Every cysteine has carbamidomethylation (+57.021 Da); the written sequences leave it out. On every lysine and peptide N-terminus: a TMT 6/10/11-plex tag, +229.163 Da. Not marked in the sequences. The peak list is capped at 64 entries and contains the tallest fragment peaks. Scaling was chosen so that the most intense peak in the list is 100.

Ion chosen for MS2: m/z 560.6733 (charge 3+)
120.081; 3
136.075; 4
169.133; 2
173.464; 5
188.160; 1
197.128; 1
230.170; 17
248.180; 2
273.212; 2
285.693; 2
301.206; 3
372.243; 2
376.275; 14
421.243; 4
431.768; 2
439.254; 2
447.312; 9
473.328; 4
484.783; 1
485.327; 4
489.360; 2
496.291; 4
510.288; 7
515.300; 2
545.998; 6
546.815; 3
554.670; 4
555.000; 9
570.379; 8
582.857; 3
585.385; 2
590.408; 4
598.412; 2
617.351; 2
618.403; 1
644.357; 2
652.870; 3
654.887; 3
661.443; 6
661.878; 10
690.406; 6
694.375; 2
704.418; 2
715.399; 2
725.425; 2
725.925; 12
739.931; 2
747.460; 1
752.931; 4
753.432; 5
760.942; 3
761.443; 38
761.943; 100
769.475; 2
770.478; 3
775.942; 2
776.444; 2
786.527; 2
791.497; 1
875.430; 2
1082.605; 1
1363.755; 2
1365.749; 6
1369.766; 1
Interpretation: AALLNGVETLAK plus a sodium ion in place of a proton (+21.982 Da), site not determined, probability 0.90
Source protein: Mitochondrial heat shock protein 60-like protein (CTHT_0006080, G0RYB3) | Neutral mass: 1678.998 Da
Labelled peaks: 376.275 y1 | 447.312 y2 | 661.443 y4 | 484.783 y7²⁺ | 1082.605 y8 | 654.887 y10²⁺ | 690.406 y11²⁺ | 301.206 b1 | 372.243 b2 | 485.327 b3 | 598.412 b4 | 769.475 b6 | 273.212 a1 | 554.670 p-H2O³⁺ | 555.000 p-NH3³⁺ | 230.170 whole tag

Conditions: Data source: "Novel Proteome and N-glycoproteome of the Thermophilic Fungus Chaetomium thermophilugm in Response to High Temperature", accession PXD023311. The sample was taken from Thermochaetoides thermophila. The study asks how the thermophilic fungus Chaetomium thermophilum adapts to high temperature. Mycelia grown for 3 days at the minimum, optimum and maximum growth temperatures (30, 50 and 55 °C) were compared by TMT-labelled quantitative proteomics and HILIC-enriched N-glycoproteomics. Conditions of this sample: strain: CGMCC 3.17990; material: mycelium; medium: CCM medium; time: 3 days growth; temperature: 30, 50 and 55 °C mixed in one TMT set; fraction: 16. Peptides were produced with trypsin as the protease. Measured on Q Exactive Plus (HCD).